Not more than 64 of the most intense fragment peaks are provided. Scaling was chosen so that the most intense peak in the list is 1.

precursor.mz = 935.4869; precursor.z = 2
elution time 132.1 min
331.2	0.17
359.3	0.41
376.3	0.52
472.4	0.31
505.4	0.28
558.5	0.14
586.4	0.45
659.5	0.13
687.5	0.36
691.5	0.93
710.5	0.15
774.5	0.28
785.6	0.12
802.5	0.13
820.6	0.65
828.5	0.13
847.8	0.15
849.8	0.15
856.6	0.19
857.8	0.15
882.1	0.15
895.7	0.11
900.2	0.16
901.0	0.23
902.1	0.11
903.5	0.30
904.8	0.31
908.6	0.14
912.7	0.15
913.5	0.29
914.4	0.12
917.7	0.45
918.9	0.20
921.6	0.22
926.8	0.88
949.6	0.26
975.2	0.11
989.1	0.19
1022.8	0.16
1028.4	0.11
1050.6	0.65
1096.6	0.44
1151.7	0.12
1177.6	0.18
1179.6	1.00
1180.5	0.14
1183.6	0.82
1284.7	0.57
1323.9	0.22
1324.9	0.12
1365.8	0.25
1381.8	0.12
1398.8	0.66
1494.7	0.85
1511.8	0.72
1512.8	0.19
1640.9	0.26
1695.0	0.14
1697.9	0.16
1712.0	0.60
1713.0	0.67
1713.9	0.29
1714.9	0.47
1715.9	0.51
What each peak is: 1179.6 is b8 | 691.5 is y3 | 926.8 is prec-18^2+ | 1494.7 is b10 | 1183.6 is y7 | 1511.8 is y10 | 1398.8 is y9 | 820.6 is y4 | 1050.6 is b7 | 1284.7 is y8 | 376.3 is y1 | 586.4 is b3 | 1096.6 is y6 | 359.3 is b1 | 687.5 is b4 | 472.4 is b2 | 903.5 is b6-18 | 505.4 is y2 | 774.5 is b5 | 949.6 is y5 | 1365.8 is b9 | 921.6 is b6 | 1512.8 is y10 M+1 | 331.2 is a1 | 558.5 is a3 | 1180.5 is b8 M+1 | 659.5 is a4 | 802.5 is y4-18 | 1381.8 is y9-17
Best match: [TMT6plex]-ELNTSFEEWEK[TMT6plex] 99%
Formula: C79[13C]8H130N16[15N]2O27
Mass error: +1.6 ppm
Explained intensity: 62%
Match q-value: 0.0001
Species: Homo sapiens
Neutral mass: 1868.959 Da
Order not shown by the fragments: none

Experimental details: Sample species: Homo sapiens. The sample: run type: fraction series; strain: Jurkat; material: cells; health: T-cell acute lymphoblastic leukemia cell line; time: 4 hours; tmt channels: vehicle (DMSO) x3, ALV1 1 µM, ALV2 1 µM; fraction: 17. The digest was prepared with trypsin. Acquisition details: instrument Orbitrap Fusion Lumos, fragmentation CID. Low-resolution MS/MS; allow 0.5 m/z on fragment masses.